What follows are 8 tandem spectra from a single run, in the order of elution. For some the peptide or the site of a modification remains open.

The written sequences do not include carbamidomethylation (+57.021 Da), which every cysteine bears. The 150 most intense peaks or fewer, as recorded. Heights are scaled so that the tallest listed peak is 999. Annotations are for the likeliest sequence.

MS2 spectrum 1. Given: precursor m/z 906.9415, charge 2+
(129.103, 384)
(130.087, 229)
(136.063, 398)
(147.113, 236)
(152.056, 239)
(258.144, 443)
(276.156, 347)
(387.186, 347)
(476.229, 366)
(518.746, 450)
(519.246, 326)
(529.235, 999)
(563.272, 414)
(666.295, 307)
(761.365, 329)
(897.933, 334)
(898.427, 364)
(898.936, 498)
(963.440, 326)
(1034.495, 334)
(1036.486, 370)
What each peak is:
y1 147.113
y2 276.156
y4 476.229
y5 563.272
y10 1034.495
b4 529.235
b5 666.295
b9 1036.486
b9^2 518.746
y1-H2O 129.103
y1-NH3 130.087
y2-H2O 258.144
y3-H2O 387.186
b6-H2O 761.365
precursor-H2O^2 897.933
b9^2 isotope 519.246
precursor-H2O^2 isotope 898.427
precursor-H2O^2 2nd isotope 898.936
Ranking:
- QREDHIAGEITSAEEK, probability 0.99
Organism: Bacillus subtilis
Order not shown by the fragments: Q1-D4, A7-E9, I10-T11, A13-E14

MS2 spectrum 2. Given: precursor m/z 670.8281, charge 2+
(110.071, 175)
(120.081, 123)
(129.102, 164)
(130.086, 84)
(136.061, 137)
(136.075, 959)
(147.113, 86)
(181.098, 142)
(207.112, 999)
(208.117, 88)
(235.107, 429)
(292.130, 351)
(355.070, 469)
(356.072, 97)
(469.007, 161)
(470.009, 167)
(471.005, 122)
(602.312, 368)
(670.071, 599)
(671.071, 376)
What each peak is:
y1 147.113
y5 602.312
b2 235.107
y1-H2O 129.102
y1-NH3 130.086
a2 207.112
int YQ 292.130
immonium F 120.081
immonium Y 136.075
a2 isotope 208.117
Ranking:
- SFYQVNPEQTK, probability 0.90
Organism: Bacillus subtilis
Order not shown by the fragments: S1-F2, Y3-N6, P7-T10

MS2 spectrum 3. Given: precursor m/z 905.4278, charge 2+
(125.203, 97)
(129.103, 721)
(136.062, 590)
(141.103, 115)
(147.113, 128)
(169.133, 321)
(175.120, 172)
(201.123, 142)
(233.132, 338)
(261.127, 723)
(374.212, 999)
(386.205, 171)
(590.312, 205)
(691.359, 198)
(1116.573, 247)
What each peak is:
y1 147.113
y5 590.312
y6 691.359
y10 1116.573
b2 261.127
b3 374.212
y1-H2O 129.103
y3-H2O 386.205
a2 233.132
Ranking:
- M(ox)LICCPTNITSVEQK, probability 0.90
Organism: Bacillus subtilis
Order not shown by the fragments: M1-L2, P6-I9, S11-Q14

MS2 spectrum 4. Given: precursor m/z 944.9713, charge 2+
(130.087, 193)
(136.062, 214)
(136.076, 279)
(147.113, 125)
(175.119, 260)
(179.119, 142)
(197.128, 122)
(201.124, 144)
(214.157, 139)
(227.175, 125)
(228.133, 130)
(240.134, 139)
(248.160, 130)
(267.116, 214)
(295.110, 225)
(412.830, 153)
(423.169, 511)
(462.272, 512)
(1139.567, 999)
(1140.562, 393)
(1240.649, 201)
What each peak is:
y1 175.119
y10 1139.567
b2 295.110
b3 423.169
a2 267.116
int IL 227.175
immonium Y 136.076
y10 isotope 1140.562
Ranking:
- YMQILTPDFVSAHPNR, probability 0.90
Organism: Bacillus subtilis
Order not shown by the fragments: Y1-M2, I4-T6, P7-N15

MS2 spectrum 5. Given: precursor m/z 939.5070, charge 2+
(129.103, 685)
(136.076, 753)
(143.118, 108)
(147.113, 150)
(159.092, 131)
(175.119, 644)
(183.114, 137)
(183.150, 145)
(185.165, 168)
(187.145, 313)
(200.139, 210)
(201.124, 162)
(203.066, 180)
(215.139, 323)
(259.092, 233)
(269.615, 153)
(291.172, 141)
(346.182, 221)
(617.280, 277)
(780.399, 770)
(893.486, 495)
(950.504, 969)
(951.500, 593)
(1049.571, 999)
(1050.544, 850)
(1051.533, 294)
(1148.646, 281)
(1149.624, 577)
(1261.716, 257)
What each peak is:
y1 175.119
y8 780.399
y9 893.486
y10 950.504
y11 1049.571
y12 1148.646
y13 1261.716
b2 203.066
b6 617.280
immonium Y 136.076
y10 isotope 951.500
Ranking:
- SDSDVLLVVGIGGSYLGAR, probability 0.90
Organism: Bacillus subtilis
Order not shown by the fragments: S1-D2, S3-L6, G12-A18

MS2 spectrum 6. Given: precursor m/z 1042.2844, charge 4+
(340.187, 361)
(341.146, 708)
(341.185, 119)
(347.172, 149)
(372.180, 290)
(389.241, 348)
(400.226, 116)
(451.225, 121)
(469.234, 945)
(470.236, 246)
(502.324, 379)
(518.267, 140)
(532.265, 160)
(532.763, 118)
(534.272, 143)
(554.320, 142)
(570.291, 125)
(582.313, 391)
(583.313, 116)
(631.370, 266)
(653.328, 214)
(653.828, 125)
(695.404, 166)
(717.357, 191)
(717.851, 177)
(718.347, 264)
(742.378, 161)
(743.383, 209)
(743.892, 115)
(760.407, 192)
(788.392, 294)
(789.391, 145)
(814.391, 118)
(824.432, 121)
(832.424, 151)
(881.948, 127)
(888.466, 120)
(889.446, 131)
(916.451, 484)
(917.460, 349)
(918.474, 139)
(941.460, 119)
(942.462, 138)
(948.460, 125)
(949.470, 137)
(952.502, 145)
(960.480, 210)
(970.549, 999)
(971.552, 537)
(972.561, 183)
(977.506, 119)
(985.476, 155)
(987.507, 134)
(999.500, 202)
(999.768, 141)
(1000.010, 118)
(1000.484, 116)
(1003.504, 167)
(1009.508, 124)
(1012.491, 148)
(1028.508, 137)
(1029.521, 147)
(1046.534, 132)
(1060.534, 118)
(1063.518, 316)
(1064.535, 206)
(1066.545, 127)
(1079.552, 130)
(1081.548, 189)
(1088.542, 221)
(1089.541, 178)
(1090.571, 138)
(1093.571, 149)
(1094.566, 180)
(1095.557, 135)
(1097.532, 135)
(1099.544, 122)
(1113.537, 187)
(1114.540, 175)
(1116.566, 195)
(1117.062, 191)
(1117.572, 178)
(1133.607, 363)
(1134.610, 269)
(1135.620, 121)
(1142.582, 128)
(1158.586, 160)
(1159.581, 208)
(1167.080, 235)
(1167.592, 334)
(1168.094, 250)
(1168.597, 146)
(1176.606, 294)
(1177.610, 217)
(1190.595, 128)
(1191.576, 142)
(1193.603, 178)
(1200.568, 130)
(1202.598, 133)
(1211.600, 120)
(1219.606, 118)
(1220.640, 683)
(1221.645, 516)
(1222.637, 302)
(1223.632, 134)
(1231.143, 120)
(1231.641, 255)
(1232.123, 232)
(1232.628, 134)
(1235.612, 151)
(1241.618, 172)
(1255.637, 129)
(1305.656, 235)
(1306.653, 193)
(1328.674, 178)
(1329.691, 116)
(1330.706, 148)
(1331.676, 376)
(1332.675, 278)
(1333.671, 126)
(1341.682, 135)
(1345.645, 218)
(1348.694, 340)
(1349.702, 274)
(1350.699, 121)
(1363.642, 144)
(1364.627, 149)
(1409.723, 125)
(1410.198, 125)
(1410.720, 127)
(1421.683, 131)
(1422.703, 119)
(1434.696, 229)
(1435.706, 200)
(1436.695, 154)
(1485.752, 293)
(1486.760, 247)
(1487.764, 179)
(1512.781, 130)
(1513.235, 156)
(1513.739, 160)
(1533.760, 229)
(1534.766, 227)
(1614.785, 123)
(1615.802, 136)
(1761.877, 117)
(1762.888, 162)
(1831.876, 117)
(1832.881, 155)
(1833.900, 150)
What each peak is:
y3 389.241
y4 502.324
y5 631.370
y6 760.407
y8 970.549
y9 1133.607
y10 1220.640
y12 1485.752
y12^2 743.383
y13 1614.785
y14 1761.877
y15 1832.881
y19^2 1116.566
y20^2 1167.080
y21^2 1231.143
b4 341.185
b8 742.378
b9 889.446
b10 960.480
b11 1088.542
b12 1235.612
b13 1348.694
b19^2 1003.504
b26^2 1409.723
y11-H2O 1330.706
y17-H2O^2 1028.508
b10-H2O 942.462
b13-NH3 1331.676
b21-H2O^2 1094.566
b22-H2O^2 1158.586
int PLE 340.187
int PAGD 341.146
int FAQ 347.172
int LEE 372.180
int PLEE 469.234
int PAGDKT 570.291
int PLEEL 582.313
int PLEELI 695.404
int PLEE isotope 470.236
int PLEEL isotope 583.313
y8 isotope 971.552
y8 2nd isotope 972.561
b11 isotope 1089.541
y19^2 isotope 1117.062
y19^2 2nd isotope 1117.572
y9 isotope 1134.610
y9 2nd isotope 1135.620
y20^2 isotope 1167.592
y20^2 2nd isotope 1168.094
y20^2 3rd isotope 1168.597
y10 isotope 1221.645
y21^2 isotope 1231.641
b13-NH3 isotope 1332.675
b13-NH3 2nd isotope 1333.671
b13 isotope 1349.702
b13 2nd isotope 1350.699
y12 isotope 1486.760
y12 2nd isotope 1487.764
y13 isotope 1615.802
y14 isotope 1762.888
Ranking:
- TAPAGDKTFAQFLEEVKTASLQAFEHQSYPLEELIEK, probability 0.99
Organism: Bacillus subtilis
Order not shown by the fragments: T1-A4, G5-T8, E14-V16, S20-Q22, P30-L31, I35-K37

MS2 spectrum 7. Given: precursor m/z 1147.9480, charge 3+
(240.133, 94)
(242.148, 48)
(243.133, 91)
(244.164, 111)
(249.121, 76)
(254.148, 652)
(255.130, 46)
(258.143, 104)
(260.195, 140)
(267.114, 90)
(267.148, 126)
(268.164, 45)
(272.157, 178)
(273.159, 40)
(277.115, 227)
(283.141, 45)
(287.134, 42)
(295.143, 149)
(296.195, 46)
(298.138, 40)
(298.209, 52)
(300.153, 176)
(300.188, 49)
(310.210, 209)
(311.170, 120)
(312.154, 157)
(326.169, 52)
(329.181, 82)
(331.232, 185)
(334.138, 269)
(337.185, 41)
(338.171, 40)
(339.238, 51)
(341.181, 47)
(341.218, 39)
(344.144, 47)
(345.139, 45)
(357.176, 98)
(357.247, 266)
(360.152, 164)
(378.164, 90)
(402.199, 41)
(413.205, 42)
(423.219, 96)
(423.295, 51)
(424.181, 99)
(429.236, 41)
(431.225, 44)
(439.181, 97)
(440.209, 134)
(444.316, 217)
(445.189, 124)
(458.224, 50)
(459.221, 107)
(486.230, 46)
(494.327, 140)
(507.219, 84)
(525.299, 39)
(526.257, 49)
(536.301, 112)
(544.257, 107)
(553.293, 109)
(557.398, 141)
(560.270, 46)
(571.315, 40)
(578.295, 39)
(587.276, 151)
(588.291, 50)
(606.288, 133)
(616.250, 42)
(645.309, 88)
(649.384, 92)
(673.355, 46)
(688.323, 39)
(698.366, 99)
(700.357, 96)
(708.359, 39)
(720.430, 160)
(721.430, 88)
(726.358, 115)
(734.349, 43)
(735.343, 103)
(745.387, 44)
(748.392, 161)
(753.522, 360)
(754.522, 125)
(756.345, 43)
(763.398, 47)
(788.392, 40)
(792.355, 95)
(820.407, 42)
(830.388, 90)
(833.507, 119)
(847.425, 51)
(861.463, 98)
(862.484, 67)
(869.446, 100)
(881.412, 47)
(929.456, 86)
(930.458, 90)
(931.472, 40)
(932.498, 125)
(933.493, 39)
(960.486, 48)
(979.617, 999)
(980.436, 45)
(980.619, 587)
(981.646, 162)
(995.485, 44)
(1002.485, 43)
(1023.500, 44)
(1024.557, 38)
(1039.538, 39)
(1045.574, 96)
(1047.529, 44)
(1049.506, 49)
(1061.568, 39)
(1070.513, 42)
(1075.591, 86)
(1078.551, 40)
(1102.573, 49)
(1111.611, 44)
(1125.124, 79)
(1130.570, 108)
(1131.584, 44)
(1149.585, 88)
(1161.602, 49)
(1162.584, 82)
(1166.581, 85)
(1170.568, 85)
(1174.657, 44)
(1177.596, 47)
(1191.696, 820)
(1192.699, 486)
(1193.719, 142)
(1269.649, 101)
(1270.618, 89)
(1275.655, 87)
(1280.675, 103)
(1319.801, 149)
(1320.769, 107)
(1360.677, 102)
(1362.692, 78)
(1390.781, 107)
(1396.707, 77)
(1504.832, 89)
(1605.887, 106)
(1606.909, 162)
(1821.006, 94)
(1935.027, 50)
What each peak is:
y2 260.195
y3 331.232
y4 444.316
y5 557.398
y7 753.522
y9 979.617
y11 1191.696
y12 1319.801
y15 1605.887
y18 1935.027
y19^2 1024.557
b3 272.157
b6 571.315
y11-NH3 1174.657
y24-NH3^2 1280.675
b3-H2O 254.148
b6-H2O 553.293
b7-H2O 700.357
b8-H2O 847.425
b12-H2O 1275.655
a3 244.164
int TNA 287.134
int LLA 298.209
int IGE 300.153
int TVV 300.188
int PVL 310.210
int EPV 326.169
int TGIG 329.181
int GEF 334.138
int KPD 341.181
int LDD 344.144
int GIGE 357.176
int FET-H2O 360.152
int FET 378.164
int PEPV 423.219
int PVLL 423.295
int PDPE 439.181
int TLDD 445.189
int PEPVLL 649.384
b3 isotope 273.159
y7 isotope 754.522
y9 isotope 980.619
y11 isotope 1192.699
Ranking:
- LTGIGEFFETVVTLDDVTNAKPDPEPVLLALK, probability 0.90
Organism: Bacillus subtilis
Order not shown by the fragments: L1-G3, I4-E6, F7-T13, D15-V17, T18-A20, P22-D23, P24-E25, P26-V27, L31-K32

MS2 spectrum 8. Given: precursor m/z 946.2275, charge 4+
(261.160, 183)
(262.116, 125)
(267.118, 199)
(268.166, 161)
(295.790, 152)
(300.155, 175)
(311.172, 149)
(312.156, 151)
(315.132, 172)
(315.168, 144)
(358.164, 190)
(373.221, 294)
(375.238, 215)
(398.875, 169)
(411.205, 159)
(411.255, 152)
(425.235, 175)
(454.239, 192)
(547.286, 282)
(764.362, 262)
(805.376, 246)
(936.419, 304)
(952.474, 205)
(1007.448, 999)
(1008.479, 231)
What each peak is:
y3 375.238
y5 547.286
y7 805.376
y8 936.419
y9 1007.448
Ranking:
- VLYTEIFVQEAFNEIEAHAKESLIAMEEGDSLR, probability 0.60

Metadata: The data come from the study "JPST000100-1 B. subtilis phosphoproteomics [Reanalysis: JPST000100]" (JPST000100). Sample organism: Bacillus subtilis. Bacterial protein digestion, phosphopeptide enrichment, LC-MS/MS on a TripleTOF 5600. Experimental condition: extract: phosphopeptide enrichment. Proteolytic enzyme: trypsin. The data come from TripleTOF 5600.